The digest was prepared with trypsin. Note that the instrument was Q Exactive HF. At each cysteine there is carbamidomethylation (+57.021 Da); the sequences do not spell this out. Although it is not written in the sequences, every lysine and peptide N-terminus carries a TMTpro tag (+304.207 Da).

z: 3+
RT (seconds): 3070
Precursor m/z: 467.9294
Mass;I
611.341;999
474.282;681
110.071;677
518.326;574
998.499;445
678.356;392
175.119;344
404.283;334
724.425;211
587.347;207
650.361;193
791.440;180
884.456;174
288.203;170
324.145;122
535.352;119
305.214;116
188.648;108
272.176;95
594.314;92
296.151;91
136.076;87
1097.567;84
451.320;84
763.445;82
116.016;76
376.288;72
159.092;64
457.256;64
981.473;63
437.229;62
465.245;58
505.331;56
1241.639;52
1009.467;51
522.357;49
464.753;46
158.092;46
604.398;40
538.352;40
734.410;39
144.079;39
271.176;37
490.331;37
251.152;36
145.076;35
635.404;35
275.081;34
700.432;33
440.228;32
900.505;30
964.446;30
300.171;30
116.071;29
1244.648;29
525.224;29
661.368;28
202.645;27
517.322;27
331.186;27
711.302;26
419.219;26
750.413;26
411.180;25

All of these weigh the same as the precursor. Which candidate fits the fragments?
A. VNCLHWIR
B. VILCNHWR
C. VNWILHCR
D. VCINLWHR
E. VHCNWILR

Option A.

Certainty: firm, 99%
Labelled peaks: 110.071 immonium H, 158.092 y1-NH3, 159.092 immonium W, 175.119 y1, 251.152 int(LH), 271.176 y2-NH3, 272.176 int(WI-CO), 275.081 int(NC), 288.203 y2, 296.151 int(HW-CO), 300.171 int(WI), 305.214 tag ion, 324.145 int(HW), 376.288 a1, 404.283 b1, 411.180 int(CLH), 437.229 int(LHW), 457.256 y3-NH3, 464.753 b5(2+), 474.282 y3, 490.331 a2, 518.326 b2, 525.224 int(NCLH), 594.314 y4-NH3, 611.341 y4, 650.361 a3, 678.356 b3, 724.425 y5, 763.445 a4, 791.440 b4, 884.456 y6, 981.473 y7-NH3, 998.499 y7